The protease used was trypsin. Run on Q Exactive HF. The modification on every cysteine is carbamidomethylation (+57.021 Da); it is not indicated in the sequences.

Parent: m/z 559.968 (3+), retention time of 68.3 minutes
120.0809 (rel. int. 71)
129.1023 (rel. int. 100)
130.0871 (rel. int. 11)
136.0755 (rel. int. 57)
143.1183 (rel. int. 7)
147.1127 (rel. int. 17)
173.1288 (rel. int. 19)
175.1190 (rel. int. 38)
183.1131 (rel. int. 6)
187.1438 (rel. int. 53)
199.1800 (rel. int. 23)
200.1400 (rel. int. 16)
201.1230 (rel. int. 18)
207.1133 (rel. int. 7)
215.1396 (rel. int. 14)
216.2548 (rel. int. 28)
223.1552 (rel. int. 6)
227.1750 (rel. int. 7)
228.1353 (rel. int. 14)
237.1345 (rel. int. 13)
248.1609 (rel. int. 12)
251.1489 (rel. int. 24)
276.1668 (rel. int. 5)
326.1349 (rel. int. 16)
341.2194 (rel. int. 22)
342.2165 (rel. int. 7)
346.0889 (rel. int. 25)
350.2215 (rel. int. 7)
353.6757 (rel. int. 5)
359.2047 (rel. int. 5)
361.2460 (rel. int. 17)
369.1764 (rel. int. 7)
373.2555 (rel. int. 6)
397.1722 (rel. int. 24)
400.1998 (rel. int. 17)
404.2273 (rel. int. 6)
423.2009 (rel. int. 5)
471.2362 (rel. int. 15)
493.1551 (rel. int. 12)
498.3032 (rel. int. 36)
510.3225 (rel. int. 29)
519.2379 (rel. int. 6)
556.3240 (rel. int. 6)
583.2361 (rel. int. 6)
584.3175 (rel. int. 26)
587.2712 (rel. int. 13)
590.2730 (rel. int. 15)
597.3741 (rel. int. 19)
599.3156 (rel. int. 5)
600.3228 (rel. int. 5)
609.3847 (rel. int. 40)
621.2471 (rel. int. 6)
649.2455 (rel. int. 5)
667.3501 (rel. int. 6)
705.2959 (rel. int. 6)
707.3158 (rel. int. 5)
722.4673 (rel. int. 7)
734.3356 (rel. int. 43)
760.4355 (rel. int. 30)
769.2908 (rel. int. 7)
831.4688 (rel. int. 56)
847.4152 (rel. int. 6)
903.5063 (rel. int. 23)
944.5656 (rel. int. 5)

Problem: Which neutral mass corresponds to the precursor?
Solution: From (m/z − 1.00728) × 3 we get 1676.882 Da.

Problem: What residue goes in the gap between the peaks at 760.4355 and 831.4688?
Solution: The interval measures 71.0333 and matches alanine (A), residue mass 71.0371.

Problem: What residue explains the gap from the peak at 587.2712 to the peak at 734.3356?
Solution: Subtraction gives 147.0644, which matches the residue mass of phenylalanine (F) (147.0684).

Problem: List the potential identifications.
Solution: LKDDDFIAYVHLTK - 0.99

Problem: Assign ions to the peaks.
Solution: 147.1127: y1 | 248.1609: y2 | 361.2460: y3 | 498.3032: y4 | 597.3741: y5 | 760.4355: y6 | 831.4688: y7 | 944.5656: y8 | 587.2712: b5 | 734.3356: b6 | 847.4152: b7 | 129.1023: y1-H2O | 130.0871: y1-NH3 | 346.0889: internal-DDD | 350.2215: internal-VHL | 400.1998: internal-YVH | 471.2362: internal-AYVH | 493.1551: internal-DDDF | 120.0809: F immonium | 136.0755: Y immonium

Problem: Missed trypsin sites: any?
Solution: Missed cleavage count: 1; located after K2.